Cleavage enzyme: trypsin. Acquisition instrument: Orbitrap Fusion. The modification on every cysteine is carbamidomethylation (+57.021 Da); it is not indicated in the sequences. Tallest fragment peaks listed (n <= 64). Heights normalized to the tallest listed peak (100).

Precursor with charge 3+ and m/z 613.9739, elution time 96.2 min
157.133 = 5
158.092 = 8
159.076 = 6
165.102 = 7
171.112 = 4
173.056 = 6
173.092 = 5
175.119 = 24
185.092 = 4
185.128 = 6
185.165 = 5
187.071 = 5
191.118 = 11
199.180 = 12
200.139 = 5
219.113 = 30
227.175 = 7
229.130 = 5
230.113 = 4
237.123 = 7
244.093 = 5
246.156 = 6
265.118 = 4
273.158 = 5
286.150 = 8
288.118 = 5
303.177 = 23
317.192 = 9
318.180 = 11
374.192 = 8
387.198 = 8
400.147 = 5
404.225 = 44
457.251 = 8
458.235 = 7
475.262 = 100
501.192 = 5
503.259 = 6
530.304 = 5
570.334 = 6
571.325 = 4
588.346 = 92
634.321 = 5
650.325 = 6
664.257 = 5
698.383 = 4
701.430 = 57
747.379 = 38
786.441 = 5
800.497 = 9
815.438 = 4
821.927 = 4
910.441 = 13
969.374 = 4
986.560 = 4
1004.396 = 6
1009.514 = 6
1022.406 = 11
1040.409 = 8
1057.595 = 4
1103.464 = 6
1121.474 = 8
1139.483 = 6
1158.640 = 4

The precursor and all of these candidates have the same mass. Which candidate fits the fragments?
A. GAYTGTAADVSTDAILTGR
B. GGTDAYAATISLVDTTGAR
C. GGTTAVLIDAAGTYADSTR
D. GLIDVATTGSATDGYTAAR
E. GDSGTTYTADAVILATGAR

Option E: GDSGTTYTADAVILATGAR. Compare the matched b and y ions: 1 for A, 4 for B, 1 for C, 4 for D and 15 for E.

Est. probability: 99%
Peak annotations: 157.133 int LA-CO, 158.092 y1-NH3, 159.076 int GT, 171.112 int AV, 173.056 b2, 173.092 int TA, 175.119 y1, 185.128 int LA, 187.071 int AD, 199.180 int IL-CO, 227.175 int IL, 229.130 y2-NH3, 230.113 int ATG, 237.123 int TY-CO, 246.156 y2, 265.118 int TY, 286.150 y3-NH3, 288.118 int TAD, 303.177 y3, 387.198 y4-NH3, 400.147 b5-H2O, 404.225 y4, 457.251 y5-H2O, 458.235 y5-NH3, 475.262 y5, 501.192 b6-H2O, 570.334 y6-H2O, 571.325 y6-NH3, 588.346 y6, 664.257 b7-H2O, 701.430 y7, 800.497 y8, 969.374 b10, 986.560 y10, 1022.406 b11-H2O, 1040.409 b11, 1057.595 y11, 1121.474 b12-H2O, 1139.483 b12, 1158.640 y12